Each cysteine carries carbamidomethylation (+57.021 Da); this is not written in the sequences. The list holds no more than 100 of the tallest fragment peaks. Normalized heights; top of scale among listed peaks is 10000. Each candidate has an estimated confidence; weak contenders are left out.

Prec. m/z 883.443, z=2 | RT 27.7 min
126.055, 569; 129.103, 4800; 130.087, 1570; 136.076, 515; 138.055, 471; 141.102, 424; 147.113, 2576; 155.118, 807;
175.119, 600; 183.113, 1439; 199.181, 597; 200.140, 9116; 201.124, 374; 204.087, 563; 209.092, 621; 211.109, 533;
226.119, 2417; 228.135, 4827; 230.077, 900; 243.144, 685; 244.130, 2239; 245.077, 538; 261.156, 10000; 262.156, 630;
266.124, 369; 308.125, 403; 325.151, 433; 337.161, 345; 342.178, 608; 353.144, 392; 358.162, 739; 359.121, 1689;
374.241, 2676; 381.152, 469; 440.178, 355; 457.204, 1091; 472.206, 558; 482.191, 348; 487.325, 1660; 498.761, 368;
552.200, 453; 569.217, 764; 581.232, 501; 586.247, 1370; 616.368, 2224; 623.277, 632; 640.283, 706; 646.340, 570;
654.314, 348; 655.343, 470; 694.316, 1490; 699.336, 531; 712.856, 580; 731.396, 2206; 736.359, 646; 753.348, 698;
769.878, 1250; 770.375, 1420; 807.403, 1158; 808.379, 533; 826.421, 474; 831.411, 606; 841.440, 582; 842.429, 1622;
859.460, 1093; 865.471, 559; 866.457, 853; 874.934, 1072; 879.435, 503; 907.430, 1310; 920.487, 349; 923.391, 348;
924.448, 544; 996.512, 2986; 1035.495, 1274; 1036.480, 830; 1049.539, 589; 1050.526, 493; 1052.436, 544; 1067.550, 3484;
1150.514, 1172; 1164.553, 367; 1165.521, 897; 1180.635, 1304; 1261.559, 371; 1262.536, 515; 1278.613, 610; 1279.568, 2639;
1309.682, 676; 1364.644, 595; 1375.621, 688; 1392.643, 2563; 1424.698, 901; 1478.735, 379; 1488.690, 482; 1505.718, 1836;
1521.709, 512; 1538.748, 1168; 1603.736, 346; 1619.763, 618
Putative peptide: NLNDEIAHQDELINK
P(correct): 99%
Mods: none | Monoisotopic mass: 1764.8642 Da | Backbone bonds with an ion: 14 of 14 | Precursor neutral mass: 1764.871 Da | Residues the ladder does not order: none
What each peak is: {"261.156": "y2", "200.140": "a2", "228.135": "b2", "129.103": "y1-H2O", "1067.550": "y9", "996.512": "y8", "374.241": "y3", "1279.568": "b11", "147.113": "y1", "1392.643": "b12", "244.130": "y2-NH3", "616.368": "y5", "731.396": "y6", "1505.718": "b13", "359.121": "internal-NDE", "487.325": "y4", "842.429": "y7-NH3", "130.087": "y1-NH3", "770.375": "b7", "586.247": "b5", "907.430": "b8", "1180.635": "y10", "1035.495": "b9", "769.878": "y13 2+", "1150.514": "b10", "1538.748": "y13", "859.460": "y7", "457.204": "b4", "874.934": "precursor-NH3 2+", "1424.698": "y12", "230.077": "internal-ND", "569.217": "b5-NH3", "358.162": "internal-DEI", "640.283": "b11 2+", "753.348": "b7-NH3", "1375.621": "b12-NH3", "243.144": "y2-H2O", "1309.682": "y11", "1619.763": "b14", "342.178": "b3", "1364.644": "a12", "1049.539": "y9-H2O", "841.440": "y7-H2O", "712.856": "y12 2+", "646.340": "y11-H2O 2+", "472.206": "internal-LNDE", "245.077": "internal-DE", "211.109": "b2-NH3", "699.336": "b6", "1262.536": "b11-NH3", "1521.709": "y13-NH3", "879.435": "a8", "1050.526": "y9-NH3", "1488.690": "b13-NH3", "826.421": "y14 2+", "655.343": "y11 2+", "381.152": "internal-HQD", "325.151": "b3-NH3", "266.124": "internal-HQ", "498.761": "y8 2+", "440.178": "b4-NH3", "337.161": "internal-AHQ"}

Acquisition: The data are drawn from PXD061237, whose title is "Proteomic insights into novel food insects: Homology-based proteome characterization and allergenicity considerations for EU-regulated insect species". The proteins underwent trypsin digestion. The instrument used was Q Exactive HF.